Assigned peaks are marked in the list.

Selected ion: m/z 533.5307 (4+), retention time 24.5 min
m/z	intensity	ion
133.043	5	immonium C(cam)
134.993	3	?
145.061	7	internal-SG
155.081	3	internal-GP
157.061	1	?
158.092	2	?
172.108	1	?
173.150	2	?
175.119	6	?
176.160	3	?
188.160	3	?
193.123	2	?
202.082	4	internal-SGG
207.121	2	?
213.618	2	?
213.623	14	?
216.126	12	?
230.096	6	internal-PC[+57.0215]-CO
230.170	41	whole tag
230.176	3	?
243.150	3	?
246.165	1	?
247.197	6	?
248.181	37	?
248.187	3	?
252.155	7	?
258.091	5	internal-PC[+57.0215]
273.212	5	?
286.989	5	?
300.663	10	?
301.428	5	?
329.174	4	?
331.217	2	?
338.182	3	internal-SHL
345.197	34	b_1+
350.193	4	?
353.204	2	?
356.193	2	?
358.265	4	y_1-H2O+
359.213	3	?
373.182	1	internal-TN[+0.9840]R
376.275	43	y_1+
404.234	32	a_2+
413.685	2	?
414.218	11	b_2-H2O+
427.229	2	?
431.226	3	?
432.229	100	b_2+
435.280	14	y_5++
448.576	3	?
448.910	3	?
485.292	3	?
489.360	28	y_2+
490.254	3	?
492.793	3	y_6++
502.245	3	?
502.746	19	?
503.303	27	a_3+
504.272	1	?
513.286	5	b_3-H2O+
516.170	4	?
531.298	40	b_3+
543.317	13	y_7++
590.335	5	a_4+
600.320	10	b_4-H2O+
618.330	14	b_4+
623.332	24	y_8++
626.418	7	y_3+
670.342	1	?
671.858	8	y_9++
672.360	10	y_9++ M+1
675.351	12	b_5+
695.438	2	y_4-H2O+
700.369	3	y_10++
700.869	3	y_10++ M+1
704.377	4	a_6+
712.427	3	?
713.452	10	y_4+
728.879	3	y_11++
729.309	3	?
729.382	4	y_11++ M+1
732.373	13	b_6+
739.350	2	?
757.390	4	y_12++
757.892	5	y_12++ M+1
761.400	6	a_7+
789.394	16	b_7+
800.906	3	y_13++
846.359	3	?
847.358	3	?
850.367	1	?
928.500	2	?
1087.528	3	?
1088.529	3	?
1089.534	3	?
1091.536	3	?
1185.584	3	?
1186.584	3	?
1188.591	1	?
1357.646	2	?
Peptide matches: {"[+229.1629]-DSVSGGGPC[+57.0215]TN[+0.9840]RSHLK[+229.1629]": "98%"}
Calculated monoisotopic mass: 2130.0893 Da; Error: +2.0 ppm; Matched intensity: 71%; Bond coverage: 15 of 15; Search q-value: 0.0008; Source protein: Glutamate receptor ionotropic, NMDA 2B (Grin2b, Q01097); Residues: 1165-1180; Observed mass: 2130.094 Da; Stretches of unproven order: none

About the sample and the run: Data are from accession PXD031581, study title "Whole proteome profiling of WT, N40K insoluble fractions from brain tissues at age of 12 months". Species of origin: Mus musculus. Sample conditions: run type: fraction series; material: hippocampus; time: 12 months of age; extract: RIPA-insoluble fraction (8 M urea, 2% SDS); tmt mix: wild type and N40K transgenic; fraction: 34. The digestion used trypsin. MS2 spectra: HCD, acquired on Q Exactive HF.